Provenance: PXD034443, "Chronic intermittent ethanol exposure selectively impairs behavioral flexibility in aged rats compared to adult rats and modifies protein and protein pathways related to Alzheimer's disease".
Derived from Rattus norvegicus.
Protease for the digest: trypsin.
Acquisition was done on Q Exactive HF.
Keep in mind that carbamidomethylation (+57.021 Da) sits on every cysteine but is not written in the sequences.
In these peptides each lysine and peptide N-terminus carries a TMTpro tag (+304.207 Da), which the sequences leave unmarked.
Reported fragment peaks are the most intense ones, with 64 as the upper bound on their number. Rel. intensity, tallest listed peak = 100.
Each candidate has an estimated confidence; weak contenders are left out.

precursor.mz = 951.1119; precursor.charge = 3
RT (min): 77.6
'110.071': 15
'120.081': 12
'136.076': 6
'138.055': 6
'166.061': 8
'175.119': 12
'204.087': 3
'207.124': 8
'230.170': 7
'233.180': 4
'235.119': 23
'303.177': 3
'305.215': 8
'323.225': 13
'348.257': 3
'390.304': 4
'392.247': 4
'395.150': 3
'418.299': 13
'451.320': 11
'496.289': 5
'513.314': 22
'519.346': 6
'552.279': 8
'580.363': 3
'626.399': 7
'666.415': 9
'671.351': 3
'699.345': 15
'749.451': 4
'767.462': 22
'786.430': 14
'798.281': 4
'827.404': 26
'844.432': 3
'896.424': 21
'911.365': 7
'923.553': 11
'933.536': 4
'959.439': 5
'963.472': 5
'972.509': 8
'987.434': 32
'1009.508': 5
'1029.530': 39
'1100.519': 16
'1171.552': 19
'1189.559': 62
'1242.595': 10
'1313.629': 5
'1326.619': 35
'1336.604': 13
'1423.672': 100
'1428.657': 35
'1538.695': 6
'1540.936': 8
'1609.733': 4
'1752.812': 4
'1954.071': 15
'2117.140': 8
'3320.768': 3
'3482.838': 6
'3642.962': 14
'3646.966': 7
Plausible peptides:
1) SCFQCLAAADPHCGWCLPLQR | 0.99
PTMs: only the fixed ones
Molecular formula: C116[13C]7H188N34[15N]2O34S4
Monoisotopic mass: 2850.3147 Da
Precursor mass error: -0.3 ppm
Intensity explained: 69%
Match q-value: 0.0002
Stretches of unproven order: P18-L19
Peak labels: 110.071 (H immonium), 120.081 (F immonium), 175.119 (y1), 207.124 (internal-PH-CO), 235.119 (internal-PH), 303.177 (y2), 305.215 (tag ion), 392.247 (b1), 395.150 (internal-PHC), 496.289 (y4-NH3), 513.314 (y4), 552.279 (b2), 626.399 (y5), 671.351 (a3), 699.345 (b3), 786.430 (y6), 798.281 (internal-PHCGWC), 827.404 (b4), 959.439 (a5), 972.509 (y7), 987.434 (b5), 1029.530 (y8), 1100.519 (b6), 1171.552 (b7), 1189.559 (y9), 1242.595 (b8), 1313.629 (b9), 1326.619 (y10), 1423.672 (y11), 1428.657 (b10), 1538.695 (y12), 1609.733 (y13)